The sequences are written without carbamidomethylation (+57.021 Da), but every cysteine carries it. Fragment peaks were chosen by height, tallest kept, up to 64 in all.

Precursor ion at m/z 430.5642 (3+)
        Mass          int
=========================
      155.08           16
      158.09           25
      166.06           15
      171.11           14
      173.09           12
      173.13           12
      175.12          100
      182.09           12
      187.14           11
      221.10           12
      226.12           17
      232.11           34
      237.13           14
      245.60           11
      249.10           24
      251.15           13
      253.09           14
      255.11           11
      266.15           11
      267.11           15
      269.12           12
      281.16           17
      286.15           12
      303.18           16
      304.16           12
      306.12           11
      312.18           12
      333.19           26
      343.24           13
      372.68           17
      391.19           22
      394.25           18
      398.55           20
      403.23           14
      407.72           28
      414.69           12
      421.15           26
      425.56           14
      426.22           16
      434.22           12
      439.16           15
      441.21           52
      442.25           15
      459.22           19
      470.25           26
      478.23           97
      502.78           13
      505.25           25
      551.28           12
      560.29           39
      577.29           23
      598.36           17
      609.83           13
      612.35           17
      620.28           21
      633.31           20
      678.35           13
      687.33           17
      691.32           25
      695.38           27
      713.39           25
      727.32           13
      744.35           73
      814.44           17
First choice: AVDRVATVSSER, probability 99%
Mods: none
Chemical formula: C52H92N18O20
Precursor error: -2.1 ppm
Intensity explained: 35%
Organism: Ruegeria pomeroyi
Observed mass: 1288.671 Da
Assignments: 158.09 (y1-NH3), 171.11 (b2), 175.12 (y1), 286.15 (y2-H2O), 304.16 (y2), 391.19 (y3), 442.25 (b4), 478.23 (y4), 502.78 (y9(2+)), 551.28 (y10-H2O(2+)), 560.29 (y10(2+)), 577.29 (y5), 609.83 (y11(2+)), 612.35 (b6), 678.35 (y6), 695.38 (b7-H2O), 713.39 (b7)
Looks chimeric with: EHGDLSENAEYHSAR, 4+, precursor 429.44. Ions: 267.11 (b2), 333.19 (y3), 439.16 (b4), 470.25 (y4), 633.31 (y5)

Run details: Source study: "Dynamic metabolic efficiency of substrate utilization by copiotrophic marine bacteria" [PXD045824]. Species listed for the study: Alteromonas macleodii and Ruegeria pomeroyi DSS-3. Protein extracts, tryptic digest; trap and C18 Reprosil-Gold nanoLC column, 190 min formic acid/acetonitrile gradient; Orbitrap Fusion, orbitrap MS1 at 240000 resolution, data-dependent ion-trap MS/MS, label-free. Conditions of this sample: strain: DSS-3; material: cells; medium: glucose + acetate. The protease here was trypsin. The mass spectrometer used for acquisition was Orbitrap Fusion.